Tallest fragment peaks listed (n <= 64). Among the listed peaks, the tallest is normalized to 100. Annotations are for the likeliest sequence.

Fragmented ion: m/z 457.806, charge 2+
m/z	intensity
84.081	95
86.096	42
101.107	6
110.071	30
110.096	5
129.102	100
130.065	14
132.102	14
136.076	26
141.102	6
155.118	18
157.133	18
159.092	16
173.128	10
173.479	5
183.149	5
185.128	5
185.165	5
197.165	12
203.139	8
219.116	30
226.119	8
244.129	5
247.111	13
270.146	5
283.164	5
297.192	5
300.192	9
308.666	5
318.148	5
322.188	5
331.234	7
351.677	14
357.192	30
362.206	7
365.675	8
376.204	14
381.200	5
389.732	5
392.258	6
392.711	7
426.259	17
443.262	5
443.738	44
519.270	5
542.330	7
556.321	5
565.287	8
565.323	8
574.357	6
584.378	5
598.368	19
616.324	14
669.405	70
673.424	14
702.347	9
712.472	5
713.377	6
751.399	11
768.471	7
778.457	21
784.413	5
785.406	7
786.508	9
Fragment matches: y1 +L at 132.102, y2 +A at 203.139, y3 +K at 331.234, y6 +GSV at 574.357, y7 +V at 673.424, y8 +L at 786.508, b6 at 584.378, b7 +K at 712.472, b8++ +A at 392.258, y2-H2O at 185.128, a1 at 101.107, imm. K-NH3 at 84.081, imm. L/I at 86.096
Best match: KLVGSVKAL (90%)
Modified residues: none | Molecular formula: C42H79N11O11 | Monoisotopic mass: 913.5961 Da | Cleavages seen: 6 of 8 | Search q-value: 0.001 | Source protein: Pleckstrin homology domain-containing family M member 1 (PLEKHM1, Q9Y4G2) | Protein positions: 21-29 | Species: Homo sapiens

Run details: The material is from Homo sapiens. Sample conditions: run type: fraction series; strain: SK-N-MC expressing HLA-A*02:01; material: cells; health: Ewing sarcoma; treatment: interferon gamma; dose: 100 IU/mL; time: 24 h; extract: HLA class I peptides (bb7.2 immunoprecipitation); fraction: 6. Undigested sample; no protease applied. MS2 spectra: HCD, acquired on Orbitrap Fusion.